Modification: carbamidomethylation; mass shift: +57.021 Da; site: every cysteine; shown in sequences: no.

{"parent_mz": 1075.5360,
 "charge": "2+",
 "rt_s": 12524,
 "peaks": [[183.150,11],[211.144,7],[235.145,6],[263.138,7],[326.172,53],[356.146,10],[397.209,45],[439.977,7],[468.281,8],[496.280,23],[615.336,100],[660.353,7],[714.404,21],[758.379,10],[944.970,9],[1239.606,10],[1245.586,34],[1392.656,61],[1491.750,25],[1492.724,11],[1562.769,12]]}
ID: VYPLDAVFDTAEDVPEEIK
Confidence in the match: 90%
Next best: n/a
Elemental formula: C98H148N20O34 | Error: +5.0 ppm | Matched intensity: 82% | Backbone bonds with an ion: 6 of 18 | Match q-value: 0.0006 | From protein: Enoyl-reductase [NADH] (EAR1, B8BXA1) | Measured neutral mass: 2149.057 Da | Stretches of unproven order: V1-Y2, P3-D5, A6-V7, D9-D13, P15-K19
Marked peaks: y5+ at 615.34 | y12+ at 1392.66 | internal-PLD at 326.17 | internal-PLDA at 397.21 | y11+ at 1245.59 | internal-PLDAV at 496.28 | y6+ at 714.40 | y14+ at 1562.77 | internal-PL-CO at 183.15 | internal-PEE at 356.15 | internal-PL at 211.14 | b2+ at 263.14 | a2+ at 235.15

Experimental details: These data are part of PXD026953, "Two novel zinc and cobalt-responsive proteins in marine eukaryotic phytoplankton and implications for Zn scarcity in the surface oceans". The sample: organism: Thalassiosira pseudonana; strain: CCMP1335; material: whole cells; treatment: zinc added (no cobalt); time: log phase; medium: EDTA-buffered trace metal seawater medium. Proteolysis was carried out with trypsin. The peptides were measured on Q Exactive.